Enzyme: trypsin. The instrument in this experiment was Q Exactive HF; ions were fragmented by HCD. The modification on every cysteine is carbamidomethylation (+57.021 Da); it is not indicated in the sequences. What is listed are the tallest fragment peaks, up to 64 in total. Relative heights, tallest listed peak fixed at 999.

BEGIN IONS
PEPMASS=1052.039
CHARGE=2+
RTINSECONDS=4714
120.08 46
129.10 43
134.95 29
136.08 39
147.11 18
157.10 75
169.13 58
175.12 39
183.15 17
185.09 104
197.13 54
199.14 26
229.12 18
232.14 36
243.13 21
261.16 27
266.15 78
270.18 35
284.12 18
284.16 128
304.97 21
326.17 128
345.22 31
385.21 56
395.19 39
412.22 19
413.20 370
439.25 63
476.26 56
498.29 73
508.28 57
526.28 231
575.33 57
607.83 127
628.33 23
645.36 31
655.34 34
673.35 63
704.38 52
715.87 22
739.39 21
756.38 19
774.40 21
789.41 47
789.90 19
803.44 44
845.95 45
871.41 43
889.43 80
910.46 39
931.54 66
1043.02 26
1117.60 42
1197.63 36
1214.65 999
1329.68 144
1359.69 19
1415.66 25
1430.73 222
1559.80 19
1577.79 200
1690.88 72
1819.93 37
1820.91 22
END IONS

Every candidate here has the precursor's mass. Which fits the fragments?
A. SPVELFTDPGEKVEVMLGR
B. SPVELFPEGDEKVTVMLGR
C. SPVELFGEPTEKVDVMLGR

Candidate A. Matched fragment ions of the b and y series: 27 for A, 18 for B and 18 for C.

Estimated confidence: high
Assignments: 120.08 imm(F), 157.10 a2, 169.13 int PV-CO, 175.12 y1, 185.09 b2, 197.13 int PV, 229.12 int VE, 232.14 y2, 243.13 int EL, 261.16 int LF, 266.15 b3-H2O, 284.12 int PGE, 284.16 b3, 326.17 int PVE, 345.22 y3, 385.21 a4, 395.19 b4-H2O, 412.22 int PGEK, 413.20 b4, 439.25 int PVEL, 476.26 y4, 498.29 a5, 508.28 b5-H2O, 526.28 b5, 575.33 y5, 607.83 y11²⁺, 645.36 a6, 655.34 b6-H2O, 673.35 b6, 704.38 y6, 715.87 y13²⁺, 756.38 b7-H2O, 774.40 b7, 789.41 y14²⁺, 803.44 y7, 845.95 y15²⁺, 871.41 b8-H2O, 889.43 b8, 910.46 y16²⁺, 931.54 y8, 1117.60 y10, 1197.63 y11-NH3, 1214.65 y11, 1329.68 y12, 1430.73 y13, 1559.80 y14-H2O, 1577.79 y14, 1690.88 y15, 1819.93 y16